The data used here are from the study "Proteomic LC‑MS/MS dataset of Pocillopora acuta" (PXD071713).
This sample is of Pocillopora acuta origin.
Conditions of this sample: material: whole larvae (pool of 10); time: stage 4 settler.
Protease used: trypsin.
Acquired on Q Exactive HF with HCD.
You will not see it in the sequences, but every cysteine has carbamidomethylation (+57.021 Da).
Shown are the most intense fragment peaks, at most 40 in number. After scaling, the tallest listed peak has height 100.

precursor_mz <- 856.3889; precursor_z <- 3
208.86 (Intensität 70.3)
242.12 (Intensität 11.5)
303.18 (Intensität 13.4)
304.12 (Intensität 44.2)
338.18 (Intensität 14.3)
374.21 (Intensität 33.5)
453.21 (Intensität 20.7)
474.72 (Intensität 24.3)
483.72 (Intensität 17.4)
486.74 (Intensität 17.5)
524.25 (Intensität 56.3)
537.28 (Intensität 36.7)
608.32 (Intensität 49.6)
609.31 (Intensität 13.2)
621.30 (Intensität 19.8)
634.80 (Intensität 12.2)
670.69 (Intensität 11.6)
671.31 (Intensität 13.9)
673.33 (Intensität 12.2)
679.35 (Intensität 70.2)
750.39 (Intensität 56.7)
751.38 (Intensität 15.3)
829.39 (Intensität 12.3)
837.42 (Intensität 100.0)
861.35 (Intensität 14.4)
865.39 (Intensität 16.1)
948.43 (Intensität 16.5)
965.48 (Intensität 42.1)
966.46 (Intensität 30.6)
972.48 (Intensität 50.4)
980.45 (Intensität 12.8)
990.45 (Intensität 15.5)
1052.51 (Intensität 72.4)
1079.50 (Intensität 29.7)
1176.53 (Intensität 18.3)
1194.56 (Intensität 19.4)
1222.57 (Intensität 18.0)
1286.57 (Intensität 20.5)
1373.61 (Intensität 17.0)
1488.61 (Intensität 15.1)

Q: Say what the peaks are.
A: y2 +QR (303.18); y3 +A (374.21); y4 +Y (537.28); y5 +A (608.32); y6 +A (679.35); y7 +A (750.39); y8 +S (837.42); y9 +Q (965.48); y10 +S (1052.51); y12 +SM[+15.9949] (1286.57); y13 +S (1373.61); b3 +SIH (338.18); b4 +D (453.21); b5 +A (524.25); b6 +P (621.30); b8 +PM[+15.9949] (865.39); b9^2+ +T (483.72); b10 +L (1079.50); b11 +D (1194.56); y12-CH4SO (1222.57); y12-H2O^2+ (634.80); b9-H2O (948.43); b9-H2O^2+ (474.72); b11-H2O (1176.53); internal-PPM[+15.9949]TLD (671.31)

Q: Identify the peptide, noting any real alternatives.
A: SIHDAPPM[+15.9949]TLDSSM[+15.9949]SQSAAAYAQR (confidence 0.99)

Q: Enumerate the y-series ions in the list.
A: y2, y3, y4, y5, y6, y7, y8, y9, y10, y12 and y13.

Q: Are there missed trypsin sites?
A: There are none.